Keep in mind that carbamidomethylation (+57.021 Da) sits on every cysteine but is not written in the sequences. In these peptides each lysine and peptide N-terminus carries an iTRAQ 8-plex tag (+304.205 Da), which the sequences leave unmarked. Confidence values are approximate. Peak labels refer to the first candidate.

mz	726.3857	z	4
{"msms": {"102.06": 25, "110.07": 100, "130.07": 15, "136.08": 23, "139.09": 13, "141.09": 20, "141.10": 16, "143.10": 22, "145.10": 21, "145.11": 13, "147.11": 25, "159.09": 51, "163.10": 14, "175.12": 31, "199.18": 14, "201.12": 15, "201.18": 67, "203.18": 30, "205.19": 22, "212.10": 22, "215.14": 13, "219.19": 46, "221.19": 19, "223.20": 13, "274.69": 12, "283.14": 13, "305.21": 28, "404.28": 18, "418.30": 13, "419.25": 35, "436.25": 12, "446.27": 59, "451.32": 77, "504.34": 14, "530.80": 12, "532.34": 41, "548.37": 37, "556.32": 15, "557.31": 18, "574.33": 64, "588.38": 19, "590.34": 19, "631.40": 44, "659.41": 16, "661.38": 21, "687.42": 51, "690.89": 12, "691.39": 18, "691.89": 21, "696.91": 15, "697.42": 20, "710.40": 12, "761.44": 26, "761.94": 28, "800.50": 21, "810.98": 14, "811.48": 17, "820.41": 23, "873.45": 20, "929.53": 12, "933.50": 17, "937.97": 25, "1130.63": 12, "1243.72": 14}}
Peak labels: 175.12: y1 +R, 446.27: y4 +GLT, 574.33: y5 +Q, 687.42: y6 +I, 800.50: y7 +I, 929.53: y8 +E, 419.25: b1 +N, 532.34: b2 +L, 631.40: b3 +V, 1130.63: b8, 1243.72: b9 +L, 690.89: b10++ +H, 873.45: b13++ +YSD, 937.97: b14++ +E, 556.32: y5-H2O, 557.31: y5-NH3, 504.34: a2, 215.14: internal LT, 102.06: E immonium, 110.07: H immonium, 136.08: Y immonium, 159.09: W immonium, 691.39: b10++ iso1, 691.89: b10++ iso2
Peptide call: NLVWNAGALHYSDEVEIIQGLTR
ID confidence: 0.99
Modified residues: only the fixed ones
Formula: C123[13C]7H204N35[15N]O39
Calculated mass: 2901.5292 Da
Protein match: Collagen alpha-1(VI) chain (COL6A1, P12109)
Organism: Homo sapiens
Observed mass: 2901.514 Da
Residues the ladder does not order: W4-A8, Y11-D13, G20-T22

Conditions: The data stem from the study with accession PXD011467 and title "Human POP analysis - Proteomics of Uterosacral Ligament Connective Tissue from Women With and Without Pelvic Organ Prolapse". The sample was prepared from Homo sapiens. Sample details: material: uterosacral ligament connective tissue. The peptides result from digestion with trypsin. Note that the instrument was Q Exactive.